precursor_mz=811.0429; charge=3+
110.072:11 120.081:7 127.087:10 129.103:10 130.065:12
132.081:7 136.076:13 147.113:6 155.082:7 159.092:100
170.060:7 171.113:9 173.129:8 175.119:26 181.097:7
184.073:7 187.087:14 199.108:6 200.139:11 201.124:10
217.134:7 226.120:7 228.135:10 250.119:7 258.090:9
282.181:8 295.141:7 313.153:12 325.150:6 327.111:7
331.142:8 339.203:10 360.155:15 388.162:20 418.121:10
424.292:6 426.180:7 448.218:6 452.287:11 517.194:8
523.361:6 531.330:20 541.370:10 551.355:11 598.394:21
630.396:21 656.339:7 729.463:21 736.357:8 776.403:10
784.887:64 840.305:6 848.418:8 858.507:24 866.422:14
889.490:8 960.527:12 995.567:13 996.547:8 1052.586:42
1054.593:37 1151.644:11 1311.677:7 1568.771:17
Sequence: SGWGPTNYPC[Carbamidomethyl]C[Carbamidomethyl]VGHEVVGTVVR
P(correct): 0.99
PTMs: carbamidomethylation on C10 and carbamidomethylation on C11
Backbone bonds with an ion: 14 of 21
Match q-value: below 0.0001
From protein: alcohol dehydrogenase (NADP(+)) (NCU08402, Q7SC51)
Observed mass: 2430.107 Da
Residues whose order the peaks leave open: S1-W3, P5-N7, G18-V21
Peak annotations: W immonium at 159.092 | y14(2+) at 784.887 | y10 at 1052.586 | y1 at 175.119 | y8 at 858.507 | y6 at 630.396 | y7 at 729.463 | b4 at 388.162 | y5 at 531.330 | y14 at 1568.771 | y15(2+) at 866.422 | y9 at 995.567 | Y immonium at 136.076 | internal PTN at 313.153 | y11 at 1151.644 | H immonium at 110.072 | internal GP-CO at 127.087 | internal PC[Carbamidomethyl]C[Carbamidomethyl] at 418.121 | internal TV at 201.124 | internal PT-CO at 171.113 | internal PC[Carbamidomethyl] at 258.090 | b3 at 331.142 | internal TV-CO at 173.129 | y13(2+) at 736.357 | internal PC[Carbamidomethyl]C[Carbamidomethyl]V at 517.194 | internal GP at 155.082 | internal PT-H2O at 181.097 | internal PTN-H2O at 295.141 | y12 at 1311.677 | y12(2+) at 656.339 | internal PT at 199.108

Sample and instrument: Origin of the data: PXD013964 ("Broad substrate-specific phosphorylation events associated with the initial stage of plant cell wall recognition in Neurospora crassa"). Organism: Neurospora crassa. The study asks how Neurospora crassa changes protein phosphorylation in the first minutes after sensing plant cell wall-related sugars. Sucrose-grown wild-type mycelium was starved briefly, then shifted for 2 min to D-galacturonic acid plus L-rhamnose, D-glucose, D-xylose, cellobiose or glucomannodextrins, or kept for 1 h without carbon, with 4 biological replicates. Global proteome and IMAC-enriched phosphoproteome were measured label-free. Conditions of this sample: strain: FGSC 2489; genotype: wild type; medium: Vogel's salts, pre-grown on 2% sucrose; treatment: D-galacturonic acid + L-rhamnose; dose: 1 mM each; time: 2 minute. The digestion used trypsin. Acquired on Q Exactive.